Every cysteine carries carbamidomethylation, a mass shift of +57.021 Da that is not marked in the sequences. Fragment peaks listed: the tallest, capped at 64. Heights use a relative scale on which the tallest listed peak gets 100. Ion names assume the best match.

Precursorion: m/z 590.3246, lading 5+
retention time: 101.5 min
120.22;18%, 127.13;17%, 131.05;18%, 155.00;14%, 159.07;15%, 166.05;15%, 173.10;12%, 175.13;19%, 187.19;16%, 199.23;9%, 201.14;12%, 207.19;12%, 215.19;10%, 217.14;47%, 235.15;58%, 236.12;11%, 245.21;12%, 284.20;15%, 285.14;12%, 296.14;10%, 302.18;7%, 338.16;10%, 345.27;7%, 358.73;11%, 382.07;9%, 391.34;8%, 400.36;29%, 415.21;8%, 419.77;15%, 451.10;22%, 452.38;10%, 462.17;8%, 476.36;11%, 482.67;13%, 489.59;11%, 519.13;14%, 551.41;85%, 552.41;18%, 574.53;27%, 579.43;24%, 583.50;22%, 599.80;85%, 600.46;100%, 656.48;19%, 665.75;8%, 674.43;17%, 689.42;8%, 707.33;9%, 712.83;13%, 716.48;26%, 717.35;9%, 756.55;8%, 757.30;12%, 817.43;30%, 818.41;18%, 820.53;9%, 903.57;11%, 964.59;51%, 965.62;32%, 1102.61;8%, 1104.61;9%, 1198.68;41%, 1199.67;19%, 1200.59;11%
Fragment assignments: 175.13: y(1) +R, 338.16: y(2) +Y, 579.43: y(4) +QL, 716.48: y(5) +H, 358.73: y(5)++, 817.43: y(6) +T, 964.59: y(7) +F, 551.41: y(8)++ +H, 1198.68: y(9) +P, 599.80: y(9)++, 756.55: y(12)++ +SLL, 159.07: b(2) +TG, 131.05: a(2), 120.22: imm. F, 717.35: y(5) 13C, 818.41: y(6) 13C, 965.62: y(7) 13C, 1199.67: y(9) 13C
Sequence: TGPFGGTIAHGLLTLSLLPHFTHQLYR (confident)
Modifications: none
Precursor mass error: -0.1 ppm
Organism: Mycolicibacterium smegmatis
Residues whose order the peaks leave open: T1-G2, P3-L15, S16-L18, Q24-L25

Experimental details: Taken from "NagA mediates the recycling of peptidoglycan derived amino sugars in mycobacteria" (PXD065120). The origin of the sample is Mycolicibacterium smegmatis. Cells grown in 7H9 to OD600 0.8, lysed by lysozyme, bead-beating and sonication; proteins run briefly on SDS-PAGE, in-gel trypsin digestion; nanoLC on Orbitrap Fusion, HCD, label-free. Recorded for this sample: material: whole cells; medium: Middlebrook 7H9; time: mid-exponential phase (OD600 0.8); genotype: nagA deletion mutant. enzyme=trypsin. The data come from Orbitrap Fusion. Fragment masses are of low resolution, good to about 0.5 m/z.